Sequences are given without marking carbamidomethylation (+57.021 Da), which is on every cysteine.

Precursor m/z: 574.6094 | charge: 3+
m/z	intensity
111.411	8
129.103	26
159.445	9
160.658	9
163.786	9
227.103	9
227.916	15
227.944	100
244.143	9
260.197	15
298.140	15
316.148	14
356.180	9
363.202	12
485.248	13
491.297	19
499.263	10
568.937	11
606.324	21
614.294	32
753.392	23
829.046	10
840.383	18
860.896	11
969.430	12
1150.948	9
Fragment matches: 227.103 [internal-EP], 244.143 [y2-H2O], 356.180 [b7^2], 363.202 [y3], 485.248 [b5], 491.297 [y4], 568.937 [precursor-NH3^3], 606.324 [y5], 614.294 [b6], 753.392 [y6], 840.383 [b8], 969.430 [b9]
Likeliest peptide: DGRGVEPEEFDKTSR (prob. 99%)
Modifications: none
Mass error: +2.7 ppm
Matched intensity: 42%
Backbone bonds with an ion: 8 of 14
Precursor neutral mass: 1720.806 Da

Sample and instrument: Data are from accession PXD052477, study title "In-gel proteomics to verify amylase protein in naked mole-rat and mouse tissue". Organisms in this study: Mus musculus and Heterocephalus glaber. Experimental condition: extract: in-gel tryptic digest. The proteins underwent trypsin digestion. The spectra come from Orbitrap Exploris 480, and fragmentation was by HCD.